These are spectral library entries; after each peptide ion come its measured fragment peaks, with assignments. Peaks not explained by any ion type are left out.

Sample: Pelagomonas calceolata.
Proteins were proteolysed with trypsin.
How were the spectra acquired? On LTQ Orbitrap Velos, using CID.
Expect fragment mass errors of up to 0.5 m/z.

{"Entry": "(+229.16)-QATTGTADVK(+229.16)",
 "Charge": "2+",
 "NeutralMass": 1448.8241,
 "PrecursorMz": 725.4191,
 "ms2": [[330.25,12,"a1"],[358.24,26,"b1"],[376.28,18,"y1"],[377.38,3,"y1 13C"],[429.31,17,"b2"],[430.44,3,"b2 13C"],[475.39,100,"y2"],[476.36,16,"y2 13C"],[530.35,13,"b3"],[531.46,3,"b3 13C"],[590.41,9,"y3"],[603.52,3,"a4"],[631.39,9,"b4"],[661.44,9,"y4"],[662.44,5,"y4 13C"],[688.50,4,"b5"],[745.50,3,"y5-NH3"],[789.53,7,"b6"],[819.57,16,"y6"],[820.69,5,"y6 13C"],[860.49,5,"b7"],[861.50,3,"b7 13C"],[920.62,14,"y7"],[921.56,7,"y7 13C"],[957.44,4,"b8-H2O"],[975.55,69,"b8"],[976.56,30,"b8 13C"],[1021.62,12,"y8"],[1022.68,7,"y8 13C"],[1074.58,12,"b9"],[1092.66,21,"y9"],[1093.63,10,"y9 13C"]]}
Confidence: 99%

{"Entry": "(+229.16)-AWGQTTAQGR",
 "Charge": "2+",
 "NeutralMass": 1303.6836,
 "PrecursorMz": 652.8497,
 "ms2": [[273.18,29,"a1"],[301.18,85,"b1"],[459.27,23,"a2"],[487.28,46,"b2"],[532.22,22,"y5"],[544.35,29,"b3"],[672.39,48,"b4"],[673.42,22,"b4 13C"],[773.52,24,"b5"],[801.43,31,"y8-NH3"],[818.53,100,"y8"],[819.55,31,"y8 13C"],[874.49,26,"b6"],[927.57,23,"b7-H2O"],[945.56,33,"b7"],[1004.52,82,"y9"],[1005.58,44,"y9 13C"],[1130.61,34,"b9"]]}
Confidence: 99%

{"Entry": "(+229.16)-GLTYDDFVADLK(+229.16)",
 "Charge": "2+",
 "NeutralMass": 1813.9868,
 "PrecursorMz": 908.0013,
 "ms2": [[287.08,7,"b1"],[372.27,8,"a2"],[376.21,19,"y1"],[377.19,4,"y1 13C"],[400.18,13,"b2"],[473.31,4,"a3"],[483.25,4,"b3-H2O"],[489.36,100,"y2"],[490.31,22,"y2 13C"],[501.30,15,"b3"],[604.38,15,"y3"],[605.35,5,"y3 13C"],[636.42,6,"a4"],[646.41,4,"b4-H2O"],[664.43,11,"b4"],[675.44,19,"y4"],[676.43,7,"y4 13C"],[774.50,9,"y5"],[779.46,67,"b5"],[780.45,23,"b5 13C"],[876.45,10,"b6-H2O"],[877.43,4,"b6-H2O 13C"],[921.63,38,"y6"],[922.62,16,"y6 13C"],[1036.66,39,"y7"],[1037.66,19,"y7 13C"],[1041.52,17,"b7"],[1042.58,10,"b7 13C"],[1140.61,20,"b8"],[1141.63,9,"b8 13C"],[1151.66,13,"y8"],[1152.73,7,"y8 13C"],[1211.66,11,"b9"],[1212.66,5,"b9 13C"],[1308.73,5,"b10-H2O"],[1314.73,8,"y9"],[1315.70,4,"y9 13C"],[1326.69,70,"b10"],[1327.69,44,"b10 13C"],[1415.75,8,"y10"],[1416.79,7,"y10 13C"],[1439.77,8,"b11"],[1440.77,5,"b11 13C"]]}
Confidence: 99%

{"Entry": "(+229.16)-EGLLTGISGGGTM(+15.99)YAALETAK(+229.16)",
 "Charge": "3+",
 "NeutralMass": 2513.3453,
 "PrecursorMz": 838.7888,
 "ms2": [[376.23,39,"y1"],[447.31,30,"y2"],[448.29,4,"y2 13C"],[530.42,5,"y3-H2O"],[548.37,35,"y3"],[549.40,8,"y3 13C"],[642.45,13,"b4"],[659.49,18,"y4-H2O"],[677.44,35,"y4"],[678.51,7,"y4 13C"],[743.47,12,"b5"],[772.55,11,"y5-H2O or a6"],[790.56,14,"y5"],[854.04,12,"b16-H2O++"],[861.60,12,"y6"],[862.94,32,"b16++"],[913.63,35,"b7"],[919.57,18,"b17++"],[932.62,5,"y7"],[984.40,30,"b18++ or y18-H2O++"],[1000.65,12,"b8"],[1001.82,4,"b8 13C"],[1025.56,10,"b19-H2O++"],[1034.95,33,"b19++"],[1061.38,100,"b20-H2O++"],[1095.60,4,"y8"]]}
Confidence: 99%